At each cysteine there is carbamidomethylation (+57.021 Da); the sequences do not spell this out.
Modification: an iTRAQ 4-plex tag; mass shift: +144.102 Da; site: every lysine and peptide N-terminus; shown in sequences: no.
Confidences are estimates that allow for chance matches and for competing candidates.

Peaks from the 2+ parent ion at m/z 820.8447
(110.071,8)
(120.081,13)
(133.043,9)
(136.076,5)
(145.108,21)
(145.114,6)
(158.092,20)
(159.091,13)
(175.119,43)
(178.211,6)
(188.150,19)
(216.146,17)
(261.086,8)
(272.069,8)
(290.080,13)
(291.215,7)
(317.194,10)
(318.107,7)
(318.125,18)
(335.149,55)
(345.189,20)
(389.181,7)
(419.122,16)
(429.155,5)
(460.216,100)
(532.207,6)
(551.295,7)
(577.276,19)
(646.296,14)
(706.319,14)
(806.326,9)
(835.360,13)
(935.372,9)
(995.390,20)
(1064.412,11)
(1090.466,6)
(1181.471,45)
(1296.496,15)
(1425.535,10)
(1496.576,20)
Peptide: AEDWCEELECR [0.99]
Modified residues: only the fixed ones
Calculated mass: 1639.6728 Da
Mass error: +1.2 ppm
Backbone bonds with an ion: 9 of 10
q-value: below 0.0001
Source protein: Neuroblastoma amplified sequence (Nbas, E9Q411)
Residues: 797-807
Organism: Mus musculus
Neutral mass: 1639.675 Da
Assigned peaks:
imm(C(cam)) 133.043
cleaved tag 145.108
y1-17 158.092
imm(W) 159.091
y1 175.119
a1 188.150
b1 216.146
internal-CE-18 272.069
internal-CE 290.080
a2 317.194
y2-17 318.125
y2 335.149
b2 345.189
internal-CEE 419.122
b3 460.216
internal-CEEL 532.207
y4 577.276
b4 646.296
y5 706.319
b5 806.326
y6 835.360
b6 935.372
y7 995.390
b7 1064.412
y8 1181.471
y9 1296.496
y10 1425.535

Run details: The biological material was derived from Mus musculus. Conditions of this sample: material: sperm; itraq mix: Cmtm4 knockout and wild type. Cleavage enzyme: trypsin. Acquisition instrument: Q Exactive.